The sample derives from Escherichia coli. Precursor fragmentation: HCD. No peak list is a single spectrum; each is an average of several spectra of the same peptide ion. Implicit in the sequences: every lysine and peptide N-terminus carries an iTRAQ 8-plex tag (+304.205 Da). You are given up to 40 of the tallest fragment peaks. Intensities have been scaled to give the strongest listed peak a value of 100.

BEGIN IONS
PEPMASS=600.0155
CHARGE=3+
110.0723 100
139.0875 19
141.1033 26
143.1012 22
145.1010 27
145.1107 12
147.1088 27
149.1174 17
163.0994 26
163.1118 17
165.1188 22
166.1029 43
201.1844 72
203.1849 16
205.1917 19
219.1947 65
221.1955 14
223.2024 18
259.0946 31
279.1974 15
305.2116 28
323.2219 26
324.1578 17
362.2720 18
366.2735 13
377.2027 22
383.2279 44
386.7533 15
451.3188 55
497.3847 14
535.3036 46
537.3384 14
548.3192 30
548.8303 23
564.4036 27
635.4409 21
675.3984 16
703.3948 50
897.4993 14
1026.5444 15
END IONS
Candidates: {"TEPAPPEHAIK": 0.99}
Cleavages seen: 7 of 10
Protein's organism: Escherichia coli
Residues whose order the peaks leave open: T1-E2, P3-A4
Identified fragments:
m/z 451.32: y1
m/z 564.40: y2
m/z 635.44: y3
m/z 386.75: y4++
m/z 535.30: b2
m/z 703.39: b4
m/z 897.50: b6
m/z 1026.54: b7
m/z 675.40: a4
m/z 324.16: PPE internal
m/z 110.07: imm H
m/z 305.21: intact tag